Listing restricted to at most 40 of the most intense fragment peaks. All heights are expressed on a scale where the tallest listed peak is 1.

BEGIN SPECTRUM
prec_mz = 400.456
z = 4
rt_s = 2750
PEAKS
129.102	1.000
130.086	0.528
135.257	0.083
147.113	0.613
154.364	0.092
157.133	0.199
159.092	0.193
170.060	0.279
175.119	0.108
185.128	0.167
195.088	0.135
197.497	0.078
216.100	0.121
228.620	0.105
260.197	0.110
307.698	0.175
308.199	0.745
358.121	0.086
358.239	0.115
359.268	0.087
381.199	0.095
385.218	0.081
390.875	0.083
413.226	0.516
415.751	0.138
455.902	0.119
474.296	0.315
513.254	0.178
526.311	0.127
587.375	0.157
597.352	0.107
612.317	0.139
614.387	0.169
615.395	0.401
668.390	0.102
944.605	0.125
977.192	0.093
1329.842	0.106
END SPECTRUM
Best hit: NTGHTEEDKLDVLK
Estimated probability: 0.99
Molecular formula: C67H111N19O26; Theoretical neutral mass: 1597.7948 Da; Explained intensity: 39%; Cleavages seen: 8 of 13; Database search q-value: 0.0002; Source protein: Cryptic catabolic NAD-specific glutamate dehydrogenase GudB (gudB, P50735); Organism: Bacillus subtilis; Order not fixed by the main ion series: N1-T2, G3-E7
Identified fragments:
* 129.10 = y1-H2O
* 130.09 = y1-NH3
* 147.11 = y1
* 216.10 = b2
* 260.20 = y2
* 358.24 = y6^2+
* 359.27 = y3
* 415.75 = y7^2+
* 474.30 = y4
* 587.38 = y5

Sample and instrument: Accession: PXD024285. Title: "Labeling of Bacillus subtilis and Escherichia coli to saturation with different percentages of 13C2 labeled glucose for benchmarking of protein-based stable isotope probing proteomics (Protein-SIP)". The study's record names Escherichia coli and Bacillus subtilis subsp. subtilis 6051-HGW. Experimental condition: strain: ATCC 6051; material: cells; medium: Bacillus minimal medium with glucose; treatment: glucose-2-13C labeling; dose: 0% 13C2 glucose (natural abundance). Protease: trypsin. The mass spectrometer used was Q Exactive Plus, with HCD as the fragmentation method.